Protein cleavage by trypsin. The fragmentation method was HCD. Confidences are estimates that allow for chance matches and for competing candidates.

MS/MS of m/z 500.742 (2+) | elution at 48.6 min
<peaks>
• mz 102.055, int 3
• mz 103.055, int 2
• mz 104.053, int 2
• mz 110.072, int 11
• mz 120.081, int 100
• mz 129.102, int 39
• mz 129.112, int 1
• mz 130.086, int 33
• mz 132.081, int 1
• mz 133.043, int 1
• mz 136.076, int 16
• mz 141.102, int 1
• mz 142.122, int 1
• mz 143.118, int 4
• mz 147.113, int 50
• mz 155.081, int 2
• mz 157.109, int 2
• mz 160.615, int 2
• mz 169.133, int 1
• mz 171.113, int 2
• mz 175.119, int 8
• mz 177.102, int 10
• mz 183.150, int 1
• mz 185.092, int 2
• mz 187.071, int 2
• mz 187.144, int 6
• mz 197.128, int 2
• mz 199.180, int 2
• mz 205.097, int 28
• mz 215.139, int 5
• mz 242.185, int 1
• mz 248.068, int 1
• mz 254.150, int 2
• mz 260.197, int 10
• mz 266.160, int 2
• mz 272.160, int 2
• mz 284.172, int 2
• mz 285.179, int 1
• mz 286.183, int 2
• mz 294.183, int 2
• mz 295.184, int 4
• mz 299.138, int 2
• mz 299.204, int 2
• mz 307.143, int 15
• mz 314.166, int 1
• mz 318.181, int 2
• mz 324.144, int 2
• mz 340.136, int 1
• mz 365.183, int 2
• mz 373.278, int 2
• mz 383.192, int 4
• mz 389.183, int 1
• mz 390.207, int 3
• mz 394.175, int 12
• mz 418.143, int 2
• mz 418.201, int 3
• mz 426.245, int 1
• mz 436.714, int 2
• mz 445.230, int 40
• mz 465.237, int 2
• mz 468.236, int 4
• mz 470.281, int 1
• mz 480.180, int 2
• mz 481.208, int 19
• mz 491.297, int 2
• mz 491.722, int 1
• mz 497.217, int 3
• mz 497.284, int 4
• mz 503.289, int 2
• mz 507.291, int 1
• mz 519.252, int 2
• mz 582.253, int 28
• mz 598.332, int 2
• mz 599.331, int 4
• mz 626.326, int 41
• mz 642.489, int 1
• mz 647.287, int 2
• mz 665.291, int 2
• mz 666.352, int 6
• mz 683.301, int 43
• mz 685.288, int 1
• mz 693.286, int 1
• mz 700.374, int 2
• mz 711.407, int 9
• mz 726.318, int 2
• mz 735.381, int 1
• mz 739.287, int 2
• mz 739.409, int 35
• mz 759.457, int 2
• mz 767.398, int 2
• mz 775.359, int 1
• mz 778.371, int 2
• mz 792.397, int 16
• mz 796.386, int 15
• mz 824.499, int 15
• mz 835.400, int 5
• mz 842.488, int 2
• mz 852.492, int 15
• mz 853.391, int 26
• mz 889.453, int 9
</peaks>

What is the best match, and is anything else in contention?
FGLTTSSC[Carbamidomethyl]K
Chance of being right: 99%

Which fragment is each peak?
120.081 (immonium F) | 147.113 (y1+) | 683.301 (y6+) | 129.102 (y1-H2O+) | 130.086 (y1-NH3+) | 205.097 (b2+) | 582.253 (y5+) | 481.208 (y4+) | 307.143 (y2+) | 796.386 (y7+) | 394.175 (y3+) | 177.102 (a2+) | 187.144 (internal-LT-CO) | 215.139 (internal-LT) | 835.400 (y8-H2O+) | 143.118 (internal-GL-CO) | 418.201 (y8-H2O++) | 197.128 (internal-LT-H2O) | 254.150 (internal-GLT-H2O) | 272.160 (internal-GLT) | 665.291 (y6-H2O+) | 318.181 (b3+) | 171.113 (internal-GL) | 778.371 (y7-H2O+) | 133.043 (immonium C(cam)) | 248.068 (internal-SC[Carbamidomethyl])

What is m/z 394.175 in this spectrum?
Peak m/z 394.175 -> y3+: the last 3 residues (SCK), charge 1+.

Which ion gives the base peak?
At m/z 120.081: immonium F, corresponding to the immonium ion of phenylalanine.

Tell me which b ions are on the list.
b2 and b3.